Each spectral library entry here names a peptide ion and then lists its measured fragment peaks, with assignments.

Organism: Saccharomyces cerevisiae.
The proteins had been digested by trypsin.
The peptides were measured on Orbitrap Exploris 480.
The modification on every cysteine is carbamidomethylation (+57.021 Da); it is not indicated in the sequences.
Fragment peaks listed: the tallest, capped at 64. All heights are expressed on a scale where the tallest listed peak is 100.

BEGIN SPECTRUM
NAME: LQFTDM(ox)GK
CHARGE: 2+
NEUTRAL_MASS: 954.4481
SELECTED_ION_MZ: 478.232
650.314 100 [y6-CH4SO], 714.312 75 [y6]
131.118 67, 242.150 48 [b2]
225.124 39 [b2-NH3], 567.243 31 [y5]
351.171 28 [y3], 129.103 25 [y1-H2O]
208.098 23, 287.172 21 [y3-CH4SO]
503.248 20 [y5-CH4SO], 825.348 19 [y7-NH3]
302.369 18, 761.351 16
466.198 16 [y4], 120.081 15 [imm. F]
204.135 13 [y2], 632.310 12
412.687 11 [y7-H2O²⁺], 147.113 10 [y1]
130.086 9 [y1-NH3], 129.182 8
181.134 7, 136.076 7
157.892 6, 110.072 6
END SPECTRUM
Confidence: confident

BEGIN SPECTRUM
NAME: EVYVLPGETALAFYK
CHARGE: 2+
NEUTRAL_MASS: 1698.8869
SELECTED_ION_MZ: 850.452
1096.568 100 [y10], 136.076 82 [imm. Y]
392.182 76 [b3], 229.119 50 [b2]
374.170 41 [b3-H2O], 263.139 30 [int VY]
201.124 28 [a2], 235.146 26 [int VY-CO]
491.250 25 [b4], 528.284 20 [y4]
284.126 20 [int PGE], 640.332 18
1209.660 16 [y11], 569.296 15 [int PGETAL]
1146.649 14, 456.214 14 [int PGETA]
342.205 12, 463.255 12 [a4]
445.246 11, 541.298 11
302.371 11, 576.334 10
813.450 10 [y7], 641.358 10 [y5]
473.243 10 [b4-H2O], 505.265 9
787.401 9, 811.861 9
183.113 8, 211.109 8 [b2-H2O]
548.793 8 [y10²⁺], 492.259 8
438.201 8, 310.179 7 [y2]
367.162 7, 346.178 7
999.521 7 [y9], 605.337 7 [y11²⁺]
460.245 7, 622.317 7
347.163 6, 1033.550 6
229.140 6, 147.114 6 [y1]
129.103 6 [y1-H2O], 704.486 5
759.404 5, 220.299 5
376.222 5 [int YVL], 538.294 5
1096.809 5, 218.679 5
114.146 5, 1096.320 4
END SPECTRUM
Confidence: confident

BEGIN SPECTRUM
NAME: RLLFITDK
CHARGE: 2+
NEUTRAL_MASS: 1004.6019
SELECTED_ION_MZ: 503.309
299.062 100, 344.977 34
167.056 33, 415.037 32
149.045 28, 281.051 25
359.028 19, 147.113 18 [y1]
129.102 13 [y1-H2O], 859.505 12 [b7]
239.096 12, 212.512 11
130.087 11 [y1-NH3], 615.437 11 [a5]
643.431 10 [b5], 262.140 10 [y2]
530.349 9 [b4], 221.085 8
363.189 7 [y3], 302.343 6
120.081 6 [imm. F], 136.076 5
388.232 5, 716.481 4
787.522 4, 258.144 4
341.021 4, 276.156 4
200.139 3, 175.120 3
157.098 3, 199.182 3
568.107 3, 226.121 3
1035.446 3, 325.644 3
183.168 3, 324.987 3
324.148 3
END SPECTRUM
Confidence: probable

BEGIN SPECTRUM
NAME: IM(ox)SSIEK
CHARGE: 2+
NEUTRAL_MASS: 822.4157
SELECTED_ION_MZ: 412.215
180.102 100, 145.097 79
563.304 75 [y5], 710.339 72 [y6]
646.340 62 [y6-CH4SO], 173.092 43
651.345 39, 129.103 38 [y1-H2O]
147.113 36 [y1], 276.156 28 [y2]
258.145 27 [y2-H2O], 120.081 26
261.127 20 [b2], 130.087 20 [y1-NH3]
191.119 18, 580.311 17
433.241 17, 476.270 16 [y4]
417.184 16 [b4-H2O], 380.216 13 [parent-CH4SO²⁺]
101.072 11, 270.144 11
169.134 11, 302.352 11
213.195 10, 197.128 10 [b2-CH4SO]
102.056 10 [imm. E], 389.241 10 [y3]
235.075 10, 332.193 10
692.336 9 [y6-H2O], 213.219 9
722.381 9, 219.114 8
545.288 8, 240.135 8
348.159 7 [b3], 505.241 7
435.193 7 [b4], 145.108 7
186.087 6, 216.098 6
628.329 6, 407.196 6 [a4]
304.095 6, 193.685 5
605.276 5, 170.461 5
110.071 5
END SPECTRUM
Confidence: confident

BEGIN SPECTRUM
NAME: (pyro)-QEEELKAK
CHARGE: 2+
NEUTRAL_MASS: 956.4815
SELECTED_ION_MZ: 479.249
129.102 100 [y1-H2O], 241.082 65 [b2]
244.166 65, 218.150 50 [y2]
147.113 49 [y1], 459.330 47 [y4]
714.379 46, 102.055 41 [imm. E]
686.383 38, 346.245 34 [y3]
213.087 31 [a2], 588.372 30 [y5]
259.092 27 [int EE], 130.087 25 [y1-NH3]
195.076 24, 601.294 24
370.124 23 [b3], 350.207 23 [y6-H2O²⁺]
500.247 21, 499.166 20 [b4]
226.021 19, 717.415 18 [y6]
226.156 14, 242.186 12 [int LK]
328.235 12 [y3-H2O], 670.353 11
699.405 11 [y6-H2O], 470.242 10 [parent-H2O²⁺]
696.367 10, 200.139 10 [y2-H2O]
167.081 8, 481.156 8 [b4-H2O]
352.115 8 [b3-H2O], 129.066 8
570.360 7 [y5-H2O], 213.259 7
210.026 7, 829.423 7 [y7-NH3]
463.147 7, 199.181 7
213.235 6, 553.297 6
642.358 6, 130.050 6
285.684 6 [y5-H2O²⁺], 302.361 6
811.390 6 [b7], 632.259 6
183.114 5, 101.108 5 [imm. K]
342.129 5 [a3], 414.726 5 [y7-H2O²⁺]
371.226 5 [int ELK], 183.149 5
192.015 5, 712.321 4
252.037 4, 681.392 4
671.369 4, 562.288 4
696.519 4, 571.284 4
155.119 4, 372.177 4 [int EEL]
END SPECTRUM
Confidence: confident